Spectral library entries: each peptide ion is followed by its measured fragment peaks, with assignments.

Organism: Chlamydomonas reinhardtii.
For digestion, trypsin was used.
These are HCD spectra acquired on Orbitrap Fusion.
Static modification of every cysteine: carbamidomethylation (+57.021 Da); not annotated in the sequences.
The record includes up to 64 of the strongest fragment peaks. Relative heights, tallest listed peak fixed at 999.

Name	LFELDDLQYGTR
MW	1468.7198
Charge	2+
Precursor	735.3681
(120.081) 357 <imm. F>
(150.762) 79
(150.771) 87
(150.775) 127
(150.779) 196
(150.784) 281
(150.789) 128
(150.793) 103
(150.797) 91
(173.481) 999
(204.708) 79
(215.139) 101
(229.990) 85
(233.165) 916 <a2>
(261.159) 492 <b2>
(276.166) 86 <y2>
(277.118) 152 <internal FE>
(294.366) 78
(329.106) 98
(333.188) 215 <y3>
(390.202) 346 <b3>
(391.170) 82
(398.327) 103
(463.536) 85
(468.384) 82
(496.251) 258 <y4>
(503.283) 95 <b4>
(520.157) 83
(560.009) 86
(577.846) 118
(601.989) 88
(616.996) 84
(618.608) 95
(624.310) 307 <y5>
(634.369) 107
(634.401) 96
(642.411) 105
(642.467) 109
(644.417) 79
(686.596) 87
(704.617) 78
(713.739) 79
(737.395) 330 <y6>
(764.553) 86
(852.420) 356 <y7>
(860.141) 88
(915.215) 79
(951.080) 108
(951.162) 98
(967.448) 636 <y8>
(978.827) 85
(1080.533) 500 <y9>
(1099.093) 78
(1136.555) 90
(1145.489) 90
(1167.643) 83
(1167.718) 87
(1209.574) 419 <y10>
(1249.221) 90
(1294.107) 80
(1307.750) 89
(1433.125) 105
(1436.681) 80
(1477.571) 88
END
Match confidence: confident, 99%

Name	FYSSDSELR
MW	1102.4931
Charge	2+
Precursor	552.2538
(120.081) 382 <imm. F>
(129.102) 47
(136.076) 283 <imm. Y>
(157.133) 144
(158.963) 30
(173.128) 78
(173.482) 665
(175.119) 111 <y1>
(183.046) 29
(185.128) 38
(201.124) 32
(241.091) 33
(250.298) 29
(261.148) 30
(283.049) 31
(283.144) 669 <a2>
(288.203) 104 <y2>
(310.854) 32
(311.139) 119 <b2>
(312.890) 30
(330.166) 34 <internal SEL>
(339.704) 36
(363.494) 29
(364.707) 31
(373.080) 30
(407.424) 30
(418.205) 32
(430.522) 34
(448.796) 36
(458.233) 46
(471.085) 30
(482.167) 31
(504.277) 192 <y4>
(519.754) 31
(534.251) 30
(535.381) 30
(543.248) 29 <parent-H2O++>
(546.257) 34
(546.924) 34
(557.394) 33
(559.594) 31
(587.642) 30
(599.155) 34
(619.304) 100 <y5>
(679.310) 30
(702.413) 79
(705.745) 31
(706.335) 149 <y6>
(775.354) 59 <y7-H2O>
(792.327) 50
(793.368) 999 <y7>
(808.027) 29
(812.559) 30
(815.494) 29
(855.227) 32
(950.066) 32
(956.434) 124 <y8>
(987.294) 33
(1005.857) 31
(1013.755) 33
(1013.822) 36
(1058.776) 31
(1072.828) 35
(1073.561) 30
END
Match confidence: confident, 99%